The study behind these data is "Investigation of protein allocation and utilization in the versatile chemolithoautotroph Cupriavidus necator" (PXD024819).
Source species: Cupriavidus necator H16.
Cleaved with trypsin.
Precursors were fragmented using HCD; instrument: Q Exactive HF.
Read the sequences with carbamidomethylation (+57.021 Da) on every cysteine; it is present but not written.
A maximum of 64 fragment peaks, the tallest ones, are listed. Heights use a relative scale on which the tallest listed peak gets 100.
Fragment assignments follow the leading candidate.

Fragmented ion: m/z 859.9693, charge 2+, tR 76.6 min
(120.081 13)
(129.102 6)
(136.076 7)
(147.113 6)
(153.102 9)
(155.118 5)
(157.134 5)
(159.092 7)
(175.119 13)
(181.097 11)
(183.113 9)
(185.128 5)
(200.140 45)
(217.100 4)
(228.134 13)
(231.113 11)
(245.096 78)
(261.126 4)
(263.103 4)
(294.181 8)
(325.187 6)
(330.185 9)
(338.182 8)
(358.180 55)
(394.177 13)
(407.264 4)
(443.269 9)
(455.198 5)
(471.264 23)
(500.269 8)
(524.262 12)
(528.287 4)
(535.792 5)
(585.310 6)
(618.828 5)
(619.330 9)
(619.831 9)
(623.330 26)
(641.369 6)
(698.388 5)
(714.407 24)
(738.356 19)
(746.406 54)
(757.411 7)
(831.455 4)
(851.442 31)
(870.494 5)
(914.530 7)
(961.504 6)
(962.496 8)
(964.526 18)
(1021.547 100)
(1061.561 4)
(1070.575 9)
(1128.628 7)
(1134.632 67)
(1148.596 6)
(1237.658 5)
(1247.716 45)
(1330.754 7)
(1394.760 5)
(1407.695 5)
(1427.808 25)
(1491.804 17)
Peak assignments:
175.119 → y1 +R
338.182 → y2 +Y
524.262 → y3 +W
623.330 → y4 +V
738.356 → y5 +D
851.442 → y6 +L
964.526 → y7 +L
1021.547 → y8 +G
1134.632 → y9 +L
1247.716 → y10 +I
1394.760 → y11 +M(ox)
1491.804 → y12 +P
746.406 → y12^2+
228.134 → b2 +NL
325.187 → b3 +P
585.310 → b5 +M(ox)I
698.388 → b6 +L
1330.754 → y11-CH4SO
1427.808 → y12-CH4SO
714.407 → y12-CH4SO^2+
455.198 → b4-NH3
200.140 → a2
217.100 → int PM(ox)-CO
245.096 → int PM(ox)
261.126 → int M(ox)I
358.180 → int LPM(ox)
471.264 → int LPM(ox)I
528.287 → int PM(ox)ILG
641.369 → int PM(ox)ILGL
136.076 → imm(Y)
159.092 → imm(W)
Match: NLPM(ox)ILGLLDVWYR 99%
PTMs: oxidation on M4
Precursor mass error: +0.9 ppm
Backbone bonds with an ion: 12 of 13
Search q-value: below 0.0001
Stretches of unproven order: N1-L2